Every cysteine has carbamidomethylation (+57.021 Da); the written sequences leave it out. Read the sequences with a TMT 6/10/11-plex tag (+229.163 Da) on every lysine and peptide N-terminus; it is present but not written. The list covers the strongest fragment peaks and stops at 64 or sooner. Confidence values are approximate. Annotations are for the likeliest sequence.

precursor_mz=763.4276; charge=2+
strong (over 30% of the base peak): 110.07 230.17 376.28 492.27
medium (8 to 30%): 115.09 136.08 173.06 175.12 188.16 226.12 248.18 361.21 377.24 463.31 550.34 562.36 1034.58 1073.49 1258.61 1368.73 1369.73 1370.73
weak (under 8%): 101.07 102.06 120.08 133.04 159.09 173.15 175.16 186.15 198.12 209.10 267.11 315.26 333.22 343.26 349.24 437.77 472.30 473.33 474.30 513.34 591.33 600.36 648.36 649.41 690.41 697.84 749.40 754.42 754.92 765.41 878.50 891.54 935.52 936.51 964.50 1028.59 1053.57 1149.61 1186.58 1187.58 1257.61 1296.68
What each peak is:
  376.28 y1 +K
  562.36 y2 +W
  690.41 y3 +Q
  878.50 y5 +TS
  935.52 y6 +G
  1034.58 y7 +V
  1149.61 y8 +D
  377.24 b1 +F
  492.27 b2 +D
  591.33 b3 +V
  648.36 b4 +G
  749.40 b5 +T
  964.50 b7 +SQ
  349.24 a1
  754.42 prec-H2O++
  101.07 Imm-Q
  120.08 Imm-F
  159.09 Imm-W
  230.17 intact tag
  754.92 prec-H2O++ isotope
Possible identities: {"FDVGTSQWK": 0.99}
Modifications: only the fixed ones; Molecular formula: C65[13C]8H110N14[15N]2O19; Precursor mass error: +4.2 ppm; Explained intensity: 42%; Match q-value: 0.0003; Species: Oreochromis niloticus; Neutral mass: 1524.841 Da

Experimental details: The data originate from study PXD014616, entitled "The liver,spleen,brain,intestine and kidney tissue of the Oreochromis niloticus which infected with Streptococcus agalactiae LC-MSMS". The biological material was derived from Oreochromis niloticus niloticus. Recorded for this sample: fraction: 5. The protease here was trypsin. The measurements used Q Exactive as the mass spectrometer and HCD for fragmentation.